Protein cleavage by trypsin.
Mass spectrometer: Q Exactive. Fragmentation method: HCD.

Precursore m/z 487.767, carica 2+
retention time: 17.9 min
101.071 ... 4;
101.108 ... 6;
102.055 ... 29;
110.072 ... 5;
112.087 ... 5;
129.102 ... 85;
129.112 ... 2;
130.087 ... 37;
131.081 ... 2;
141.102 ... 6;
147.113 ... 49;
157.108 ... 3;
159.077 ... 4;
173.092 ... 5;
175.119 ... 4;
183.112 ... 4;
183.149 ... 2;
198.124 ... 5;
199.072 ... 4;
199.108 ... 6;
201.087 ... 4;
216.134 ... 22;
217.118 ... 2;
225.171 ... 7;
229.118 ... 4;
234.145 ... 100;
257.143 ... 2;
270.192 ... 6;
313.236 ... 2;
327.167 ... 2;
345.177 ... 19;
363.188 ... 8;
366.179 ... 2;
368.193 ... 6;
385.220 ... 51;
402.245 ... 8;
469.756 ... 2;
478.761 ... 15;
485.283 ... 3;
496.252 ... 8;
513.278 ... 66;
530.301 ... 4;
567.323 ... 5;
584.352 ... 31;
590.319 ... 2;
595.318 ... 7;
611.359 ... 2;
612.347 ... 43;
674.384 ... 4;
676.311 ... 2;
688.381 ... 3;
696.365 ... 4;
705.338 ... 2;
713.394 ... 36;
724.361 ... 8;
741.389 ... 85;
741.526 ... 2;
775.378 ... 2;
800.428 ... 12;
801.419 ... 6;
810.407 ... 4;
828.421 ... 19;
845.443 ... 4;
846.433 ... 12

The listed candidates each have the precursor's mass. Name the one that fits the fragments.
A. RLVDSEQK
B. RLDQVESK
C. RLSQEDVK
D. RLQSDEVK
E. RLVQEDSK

Candidate B.

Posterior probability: 0.99
Interpreted peaks:
101.07 Q immonium
101.11 K immonium
102.06 E immonium
112.09 R-NH3 immonium
129.10 y1-H2O
129.11 a1
130.09 y1-NH3
147.11 y1
216.13 y2-H2O
217.12 y2-NH3
229.12 int. LD
234.15 y2
257.14 b4++
270.19 b2
345.18 y3-H2O
363.19 y3
368.19 b3-NH3
385.22 b3
478.76 precursor-H2O++
485.28 a4
496.25 b4-NH3
513.28 b4
584.35 a5
590.32 y5
595.32 b5-NH3
612.35 b5
705.34 y6
713.39 a6
724.36 b6-NH3
741.39 b6
800.43 a7
810.41 b7-H2O
828.42 b7